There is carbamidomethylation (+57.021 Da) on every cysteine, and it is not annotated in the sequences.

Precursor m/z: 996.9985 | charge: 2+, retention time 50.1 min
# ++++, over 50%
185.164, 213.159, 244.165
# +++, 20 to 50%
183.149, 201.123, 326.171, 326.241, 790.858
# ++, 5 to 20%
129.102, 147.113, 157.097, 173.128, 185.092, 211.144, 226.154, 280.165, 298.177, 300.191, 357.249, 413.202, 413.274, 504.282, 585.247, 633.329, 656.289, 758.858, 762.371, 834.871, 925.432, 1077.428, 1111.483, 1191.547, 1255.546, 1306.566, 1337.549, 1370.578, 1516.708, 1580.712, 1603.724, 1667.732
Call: LVISPLDGSDAYEEM(+15.99)IPK 0.99
Modified residues: oxidation on M15 | Formula: C88H141N19O31S | Intensity explained: 93% | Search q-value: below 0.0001 | Observed mass: 1991.982 Da
Peak identities: y1 at 147.113, y2 at 244.165, y3 at 357.249, y4 at 504.282, y5 at 633.329, y6 at 762.371, y7 at 925.432, y11 at 1255.546, y12 at 1370.578, y14 at 1580.712, y14++ at 790.858, y15 at 1667.732, b2 at 213.159, b3 at 326.241, b4 at 413.274, y1-H2O at 129.102, y2-H2O at 226.154, y11-CH4SO at 1191.547, y14-CH4SO at 1516.708, y14-CH4SO++ at 758.858, a2 at 185.164, internal SP-CO at 157.097, internal IS-CO at 173.128, internal PL-CO at 183.149, internal SP at 185.092, internal IS at 201.123, internal PL at 211.144, internal ISP-H2O at 280.165, internal ISP at 298.177, internal VIS at 300.191, internal PLD at 326.171, internal SPLD at 413.202, internal PLDGSD at 585.247

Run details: Enzyme: trypsin. Fragmentation by HCD; spectra measured on Q Exactive.